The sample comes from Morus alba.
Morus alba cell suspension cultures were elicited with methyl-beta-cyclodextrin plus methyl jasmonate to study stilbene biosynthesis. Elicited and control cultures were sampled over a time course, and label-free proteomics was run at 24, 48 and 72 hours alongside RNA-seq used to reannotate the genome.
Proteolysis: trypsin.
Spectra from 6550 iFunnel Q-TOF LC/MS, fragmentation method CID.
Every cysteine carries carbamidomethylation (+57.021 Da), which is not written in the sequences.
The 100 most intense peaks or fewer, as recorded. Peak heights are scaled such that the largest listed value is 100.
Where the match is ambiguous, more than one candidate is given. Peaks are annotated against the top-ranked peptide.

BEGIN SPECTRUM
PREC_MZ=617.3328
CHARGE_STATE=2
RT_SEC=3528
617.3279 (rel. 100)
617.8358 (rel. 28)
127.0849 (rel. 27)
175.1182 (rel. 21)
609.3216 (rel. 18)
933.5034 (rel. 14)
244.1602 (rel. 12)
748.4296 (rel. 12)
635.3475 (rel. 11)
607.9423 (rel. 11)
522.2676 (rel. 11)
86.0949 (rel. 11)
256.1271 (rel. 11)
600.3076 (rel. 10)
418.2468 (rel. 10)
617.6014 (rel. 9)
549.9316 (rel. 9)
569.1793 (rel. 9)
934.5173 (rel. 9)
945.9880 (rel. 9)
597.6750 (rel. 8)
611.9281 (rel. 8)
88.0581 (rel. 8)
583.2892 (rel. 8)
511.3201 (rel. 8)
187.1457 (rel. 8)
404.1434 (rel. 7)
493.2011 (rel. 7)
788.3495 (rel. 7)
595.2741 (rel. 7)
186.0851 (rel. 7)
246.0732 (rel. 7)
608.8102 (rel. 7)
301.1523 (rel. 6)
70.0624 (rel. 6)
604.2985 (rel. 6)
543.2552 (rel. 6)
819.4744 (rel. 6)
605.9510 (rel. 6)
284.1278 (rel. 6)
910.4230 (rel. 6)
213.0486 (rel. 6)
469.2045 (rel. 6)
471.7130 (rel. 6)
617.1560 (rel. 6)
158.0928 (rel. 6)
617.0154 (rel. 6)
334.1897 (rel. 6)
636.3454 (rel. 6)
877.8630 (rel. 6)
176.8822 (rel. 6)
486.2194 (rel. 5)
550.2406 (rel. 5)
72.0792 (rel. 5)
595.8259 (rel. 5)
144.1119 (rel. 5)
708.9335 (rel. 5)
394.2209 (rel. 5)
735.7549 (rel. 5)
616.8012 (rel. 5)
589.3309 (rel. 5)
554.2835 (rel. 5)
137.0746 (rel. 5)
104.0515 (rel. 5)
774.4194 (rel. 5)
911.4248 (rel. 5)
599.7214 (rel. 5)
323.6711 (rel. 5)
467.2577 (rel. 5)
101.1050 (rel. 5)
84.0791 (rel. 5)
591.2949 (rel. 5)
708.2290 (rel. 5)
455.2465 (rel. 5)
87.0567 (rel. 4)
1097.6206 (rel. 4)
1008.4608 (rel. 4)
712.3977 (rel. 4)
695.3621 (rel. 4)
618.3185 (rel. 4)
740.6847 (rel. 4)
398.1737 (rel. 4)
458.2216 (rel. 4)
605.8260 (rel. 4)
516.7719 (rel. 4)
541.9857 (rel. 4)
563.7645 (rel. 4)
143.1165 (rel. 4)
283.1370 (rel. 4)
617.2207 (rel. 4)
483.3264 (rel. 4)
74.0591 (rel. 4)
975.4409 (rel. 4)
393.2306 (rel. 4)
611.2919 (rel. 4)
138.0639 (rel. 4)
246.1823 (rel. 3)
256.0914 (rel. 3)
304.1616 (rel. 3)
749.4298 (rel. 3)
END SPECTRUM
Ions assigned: 175.12 -> y1, 393.23 -> y3, 522.27 -> y4, 635.35 -> y5, 748.43 -> y6, 819.47 -> y7, 933.50 -> y8, 467.26 -> y8^2+, 301.15 -> b2, 712.40 -> b6, 158.09 -> y1-NH3, 283.14 -> b2-H2O, 284.13 -> b2-NH3, 398.17 -> b3-NH3, 469.20 -> b4-NH3, 695.36 -> b6-NH3, 144.11 -> a1, 608.81 -> precursor-NH3^2+, 617.33 -> precursor^2+, 86.09 -> L/I immonium, 636.35 -> y5 isotope, 749.43 -> y6 isotope
Suggested sequence: K[Carbamyl]ENALLEFAR
Match confidence: 0.65
Competing matches: [Carbamyl]-KENALLEFAR (confidence 0.20)
The doubt is over which residue is modified.
Observed mass: 1232.651 Da